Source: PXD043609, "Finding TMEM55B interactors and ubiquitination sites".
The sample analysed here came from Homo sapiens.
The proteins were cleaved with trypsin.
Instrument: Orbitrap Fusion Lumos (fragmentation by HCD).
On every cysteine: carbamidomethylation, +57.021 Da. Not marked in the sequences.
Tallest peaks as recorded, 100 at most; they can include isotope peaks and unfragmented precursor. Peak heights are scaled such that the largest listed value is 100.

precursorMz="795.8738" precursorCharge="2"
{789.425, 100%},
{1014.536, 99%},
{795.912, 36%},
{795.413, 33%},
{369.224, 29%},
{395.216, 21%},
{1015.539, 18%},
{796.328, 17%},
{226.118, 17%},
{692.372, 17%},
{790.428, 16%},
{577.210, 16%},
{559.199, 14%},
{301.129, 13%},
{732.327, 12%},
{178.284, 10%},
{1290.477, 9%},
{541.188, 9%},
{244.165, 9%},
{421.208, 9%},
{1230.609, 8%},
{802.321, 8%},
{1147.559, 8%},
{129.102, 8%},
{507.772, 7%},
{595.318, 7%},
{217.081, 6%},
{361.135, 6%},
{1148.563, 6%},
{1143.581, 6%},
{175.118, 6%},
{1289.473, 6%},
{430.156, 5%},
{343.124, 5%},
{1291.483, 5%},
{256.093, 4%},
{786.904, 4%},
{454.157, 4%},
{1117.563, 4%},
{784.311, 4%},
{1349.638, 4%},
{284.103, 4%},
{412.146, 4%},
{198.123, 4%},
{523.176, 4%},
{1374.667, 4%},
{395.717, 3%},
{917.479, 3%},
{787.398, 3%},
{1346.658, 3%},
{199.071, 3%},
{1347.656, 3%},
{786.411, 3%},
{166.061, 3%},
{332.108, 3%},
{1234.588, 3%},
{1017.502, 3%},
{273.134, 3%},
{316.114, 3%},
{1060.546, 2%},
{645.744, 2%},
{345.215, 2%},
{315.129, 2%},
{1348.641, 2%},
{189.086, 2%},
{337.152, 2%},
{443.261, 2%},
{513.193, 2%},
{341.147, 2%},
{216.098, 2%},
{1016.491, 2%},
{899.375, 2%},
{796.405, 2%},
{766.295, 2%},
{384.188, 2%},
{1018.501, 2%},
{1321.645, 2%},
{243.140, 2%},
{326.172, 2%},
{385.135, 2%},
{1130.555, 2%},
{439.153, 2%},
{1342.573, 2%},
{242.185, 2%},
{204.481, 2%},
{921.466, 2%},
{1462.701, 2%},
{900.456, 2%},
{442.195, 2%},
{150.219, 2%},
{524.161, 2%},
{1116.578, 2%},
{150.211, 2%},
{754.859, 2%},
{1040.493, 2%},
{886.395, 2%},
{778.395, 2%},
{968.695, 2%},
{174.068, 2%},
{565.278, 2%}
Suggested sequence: DTGSSEPQPPPEPPR
Confidence: 99%
Modified residues: none
Chemical formula: C67H103N19O26
Share of listed intensity explained: 60%
Bonds covered: 10 of 14
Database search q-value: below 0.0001
Residues the ladder does not order: D1-T2, G3-S4, P11-E12
Ion assignments:
m/z 175.12: y1
m/z 369.22: y3
m/z 595.32: y5
m/z 692.37: y6
m/z 789.43: y7
m/z 395.22: y7^2+
m/z 917.48: y8
m/z 1014.54: y9
m/z 507.77: y9^2+
m/z 1143.58: y10
m/z 1230.61: y11
m/z 1374.67: y13
m/z 217.08: b2
m/z 361.14: b4
m/z 577.21: b6
m/z 802.32: b8
m/z 899.38: b9
m/z 900.46: y8-NH3
m/z 199.07: b2-H2O
m/z 256.09: b3-H2O
m/z 343.12: b4-H2O
m/z 430.16: b5-H2O
m/z 559.20: b6-H2O
m/z 784.31: b8-H2O
m/z 189.09: a2
m/z 198.12: internal-PQ-CO
m/z 226.12: internal-PQ
m/z 421.21: internal-PPPE
m/z 442.20: internal-SEPQ
m/z 395.72: y7^2+ isotope
m/z 790.43: y7 isotope
m/z 1015.54: y9 isotope